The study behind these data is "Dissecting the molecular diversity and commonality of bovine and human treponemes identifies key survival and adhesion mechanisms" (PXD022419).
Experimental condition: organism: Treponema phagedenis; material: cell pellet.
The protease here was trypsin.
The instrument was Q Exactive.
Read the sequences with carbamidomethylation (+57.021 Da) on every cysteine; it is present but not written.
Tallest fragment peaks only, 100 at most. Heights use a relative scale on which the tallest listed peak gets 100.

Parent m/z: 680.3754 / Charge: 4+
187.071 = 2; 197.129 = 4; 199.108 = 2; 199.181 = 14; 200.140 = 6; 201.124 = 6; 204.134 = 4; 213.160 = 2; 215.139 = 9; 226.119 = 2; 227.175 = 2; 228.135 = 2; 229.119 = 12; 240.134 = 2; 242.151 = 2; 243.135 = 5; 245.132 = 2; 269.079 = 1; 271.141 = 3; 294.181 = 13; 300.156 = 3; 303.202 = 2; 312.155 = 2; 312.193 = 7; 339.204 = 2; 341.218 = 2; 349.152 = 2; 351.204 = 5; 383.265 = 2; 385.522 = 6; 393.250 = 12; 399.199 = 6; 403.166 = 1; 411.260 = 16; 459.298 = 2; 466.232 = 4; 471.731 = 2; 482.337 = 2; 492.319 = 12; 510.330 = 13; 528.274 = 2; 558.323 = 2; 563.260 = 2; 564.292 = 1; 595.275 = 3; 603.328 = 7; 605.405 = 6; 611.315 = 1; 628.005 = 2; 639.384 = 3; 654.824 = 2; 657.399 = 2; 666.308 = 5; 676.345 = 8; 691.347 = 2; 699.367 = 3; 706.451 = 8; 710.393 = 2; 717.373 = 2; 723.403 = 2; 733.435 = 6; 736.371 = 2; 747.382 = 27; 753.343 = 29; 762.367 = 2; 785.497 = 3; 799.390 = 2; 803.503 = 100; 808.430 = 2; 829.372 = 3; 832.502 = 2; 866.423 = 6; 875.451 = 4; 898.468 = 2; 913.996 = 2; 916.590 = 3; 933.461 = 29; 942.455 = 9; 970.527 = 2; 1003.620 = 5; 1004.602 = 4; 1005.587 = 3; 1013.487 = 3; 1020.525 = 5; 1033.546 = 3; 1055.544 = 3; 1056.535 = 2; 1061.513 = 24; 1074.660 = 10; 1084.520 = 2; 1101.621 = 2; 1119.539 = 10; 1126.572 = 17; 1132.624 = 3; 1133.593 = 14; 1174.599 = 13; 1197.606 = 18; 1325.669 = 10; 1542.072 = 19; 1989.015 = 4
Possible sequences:
1. IDVDKQQDLAAQYGVASIPTIVVFK: 99%
Modified residues: none; Monoisotopic mass: 2717.4640 Da; Precursor mass error: +3.1 ppm; Cleavages seen: 16 of 24; From protein: Thioredoxin (trxA, A0A0B7GX02); Measured neutral mass: 2717.472 Da
Ions assigned:
y7: 803.503
b11: 1197.606
b10: 1126.572
PTIV internal: 411.260
y2: 294.181
PTIVV internal: 510.330
y3: 393.250
y4: 492.319
b2: 229.119
y10: 1074.660
b12: 1325.669
b8: 942.455
y6: 706.451
IPT internal: 312.193
a2: 201.124
y5: 605.405
y9: 1003.620
y3++: 197.129
DLA internal: 300.156
b9: 1055.544
b6: 699.367
y7-H2O: 785.497
y8: 916.590
AAQ internal: 271.141
GVA internal: 228.135
y5++: 303.202
b8++: 471.731
QYG internal: 349.152
b12-NH3++: 654.824
PTIVVF internal: 657.399
IVVF internal: 459.298
b9++: 528.274